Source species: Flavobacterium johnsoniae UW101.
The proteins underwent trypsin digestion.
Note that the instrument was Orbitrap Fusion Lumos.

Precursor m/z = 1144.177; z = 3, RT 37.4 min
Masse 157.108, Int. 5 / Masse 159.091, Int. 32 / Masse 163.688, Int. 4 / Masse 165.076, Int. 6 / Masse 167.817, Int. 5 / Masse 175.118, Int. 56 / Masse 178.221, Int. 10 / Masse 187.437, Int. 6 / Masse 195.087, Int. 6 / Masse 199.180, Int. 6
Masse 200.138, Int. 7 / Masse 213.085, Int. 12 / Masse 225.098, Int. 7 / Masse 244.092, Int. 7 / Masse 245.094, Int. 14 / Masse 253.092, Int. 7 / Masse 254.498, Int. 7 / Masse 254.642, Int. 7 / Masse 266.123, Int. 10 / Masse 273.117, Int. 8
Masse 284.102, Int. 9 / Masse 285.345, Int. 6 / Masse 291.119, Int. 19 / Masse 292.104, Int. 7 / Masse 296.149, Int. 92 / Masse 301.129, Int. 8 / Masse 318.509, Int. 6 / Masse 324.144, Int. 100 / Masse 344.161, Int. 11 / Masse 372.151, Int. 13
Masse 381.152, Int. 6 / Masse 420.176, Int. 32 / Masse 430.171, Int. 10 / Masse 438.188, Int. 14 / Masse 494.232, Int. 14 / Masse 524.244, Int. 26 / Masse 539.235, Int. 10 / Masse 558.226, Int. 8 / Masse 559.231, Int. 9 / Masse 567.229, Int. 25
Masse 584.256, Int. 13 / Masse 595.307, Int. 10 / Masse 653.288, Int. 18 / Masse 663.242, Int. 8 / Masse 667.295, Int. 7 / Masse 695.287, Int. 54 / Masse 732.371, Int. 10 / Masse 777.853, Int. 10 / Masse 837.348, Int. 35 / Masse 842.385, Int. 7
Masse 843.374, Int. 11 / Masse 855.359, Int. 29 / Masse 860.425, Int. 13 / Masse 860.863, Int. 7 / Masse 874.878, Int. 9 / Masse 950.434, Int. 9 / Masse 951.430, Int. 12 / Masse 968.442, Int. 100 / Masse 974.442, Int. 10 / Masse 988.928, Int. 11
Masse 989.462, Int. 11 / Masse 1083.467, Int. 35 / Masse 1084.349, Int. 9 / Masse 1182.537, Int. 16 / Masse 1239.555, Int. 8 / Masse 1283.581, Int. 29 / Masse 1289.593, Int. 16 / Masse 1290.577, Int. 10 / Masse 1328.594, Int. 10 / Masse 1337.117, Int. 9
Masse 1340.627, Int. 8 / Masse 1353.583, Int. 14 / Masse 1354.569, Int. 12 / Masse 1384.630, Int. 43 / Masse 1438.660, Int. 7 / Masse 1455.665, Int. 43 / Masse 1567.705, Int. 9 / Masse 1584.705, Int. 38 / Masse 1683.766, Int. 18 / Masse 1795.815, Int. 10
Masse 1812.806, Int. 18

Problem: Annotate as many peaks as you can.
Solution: b2 324.144, y7 968.442, a2 296.149, y1 175.118, b5 695.287, y12 1455.665, y11 1384.630, y13 1584.705, y8 1083.467, y6-H2O 837.348, imm W 159.091, b3-H2O 420.176, y10 1283.581, y6 855.359, y4 524.244, b4 567.229, y5 653.288, y15 1812.806, y14 1683.766, y9 1182.537, b3 438.188, b11 1353.583, int(PM(ox)) 245.094, int(LDHQ) 494.232, int(NEQ) 372.151, int(PM(ox)V) 344.161, int(HQ) 266.123, b8-CH4SO 974.442, int(WNE) 430.171, a4 539.235, y7-H2O 950.434, int(WN) 301.129, int(WNEQ) 558.226, y2-NH3 273.117, int(DH) 253.092, int(DH-CO) 225.098, y14^2 842.385, a5 667.295, int(NE) 244.092, int(DHQ) 381.152, y1-H2O 157.108

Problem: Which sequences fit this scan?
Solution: HWNEQPM(ox)VSLDHQEVEATTVDLW(ox)ESFDR
Certainty: high